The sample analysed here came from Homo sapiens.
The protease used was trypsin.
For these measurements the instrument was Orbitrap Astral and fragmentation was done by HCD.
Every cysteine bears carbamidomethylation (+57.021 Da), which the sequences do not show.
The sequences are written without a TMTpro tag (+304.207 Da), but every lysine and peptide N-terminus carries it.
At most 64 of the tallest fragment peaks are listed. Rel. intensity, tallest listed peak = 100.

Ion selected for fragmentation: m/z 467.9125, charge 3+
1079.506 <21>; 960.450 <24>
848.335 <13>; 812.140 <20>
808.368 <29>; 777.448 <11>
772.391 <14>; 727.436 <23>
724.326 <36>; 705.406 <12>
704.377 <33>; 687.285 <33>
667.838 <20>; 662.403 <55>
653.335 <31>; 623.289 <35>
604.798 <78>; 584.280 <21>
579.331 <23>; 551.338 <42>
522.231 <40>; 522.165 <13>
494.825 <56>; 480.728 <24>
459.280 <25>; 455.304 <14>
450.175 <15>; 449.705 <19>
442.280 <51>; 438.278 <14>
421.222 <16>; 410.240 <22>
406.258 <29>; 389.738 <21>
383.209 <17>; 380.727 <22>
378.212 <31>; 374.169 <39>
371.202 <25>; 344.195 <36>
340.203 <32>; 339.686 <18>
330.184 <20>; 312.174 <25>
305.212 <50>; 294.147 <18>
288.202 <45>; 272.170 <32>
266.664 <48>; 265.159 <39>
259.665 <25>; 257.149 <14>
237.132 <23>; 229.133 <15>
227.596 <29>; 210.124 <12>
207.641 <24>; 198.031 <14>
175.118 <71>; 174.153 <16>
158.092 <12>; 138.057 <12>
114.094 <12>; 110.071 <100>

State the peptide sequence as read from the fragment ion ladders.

Neutral precursor mass: 1400.716 Da, from m/z 467.9125 at charge 3+.

y ladder, read from the C-terminal end, beginning with water plus a proton (19.018):
y1 175.118: +156.100 = R
y ion 522.231: +347.113 = a gap, not read here
y ion 623.289: +101.058 = T
y ion 724.326: +101.037 = T
y ion 960.450: +236.124 = a gap (could be H + V, in either order)
Remaining mass between the last y ion and MH+: 441.27 = H with the terminal +304.21

b ions in order from the N-terminus, measured from a proton (1.007):
b1 442.280: +441.273 = H with the terminal +304.21
b2 579.331: +137.051 = H

From b 579.331, y 724.326 and the neutral mass: 99.07 = V

Partial sequence: HHVTT[gap 347.113]R.

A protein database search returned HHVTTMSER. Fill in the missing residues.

347.113 Da is MSE, whose residues add up to 347.115.
Calculated mass 1400.716 Da; observed 1400.716 Da.

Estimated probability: 99%
Fragment assignments:
imm H	110.071
y1	175.118
b1	442.280
whole tag	305.212
a2	551.338
y4	522.231
y3-NH3	374.169
y6	724.326
y5	623.289
y8	960.450
y8²⁺	480.728
b2	579.331
y1-NH3	158.092